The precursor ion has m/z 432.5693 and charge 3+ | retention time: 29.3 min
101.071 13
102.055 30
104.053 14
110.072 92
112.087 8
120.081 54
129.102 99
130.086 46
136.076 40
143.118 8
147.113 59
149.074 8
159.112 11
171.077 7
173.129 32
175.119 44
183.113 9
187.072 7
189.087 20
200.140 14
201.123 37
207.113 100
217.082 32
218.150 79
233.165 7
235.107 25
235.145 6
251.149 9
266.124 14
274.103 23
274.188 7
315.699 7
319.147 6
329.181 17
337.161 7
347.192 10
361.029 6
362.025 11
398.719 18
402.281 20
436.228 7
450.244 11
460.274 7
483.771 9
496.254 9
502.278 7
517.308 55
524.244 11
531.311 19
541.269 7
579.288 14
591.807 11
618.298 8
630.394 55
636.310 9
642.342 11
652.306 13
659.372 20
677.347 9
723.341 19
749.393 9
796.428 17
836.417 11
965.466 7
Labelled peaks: 147.11 y1 +K, 218.15 y2 +A, 347.19 y3 +E, 460.27 y4 +I, 531.31 y5 +A, 659.37 y6 +Q, 796.43 y7 +H, 398.72 y7^2, 483.77 y9^2 +GL, 591.81 y11^2 +SE, 201.12 b2 +LS, 836.42 b8, 129.10 y1-H2O, 130.09 y1-NH3, 200.14 y2-H2O, 329.18 y3-H2O, 642.34 y6-NH3, 183.11 b2-H2O, 173.13 a2, 274.10 SEG internal, 337.16 HQA internal, 436.23 GLHQ internal, 450.24 LHQA internal, 101.07 Q immonium, 102.06 E immonium, 110.07 H immonium
Proposed sequence: LSEGLHQAIEAK
Est. probability: 0.99
Chemical formula: C56H94N16O19
Mass error: -1.6 ppm
Explained intensity: 50%
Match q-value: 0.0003
Observed mass: 1294.686 Da
Residues whose order the peaks leave open: G4-L5

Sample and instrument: Enzyme used for proteolysis: trypsin. Fragment spectra were generated by HCD and measured on Q Exactive.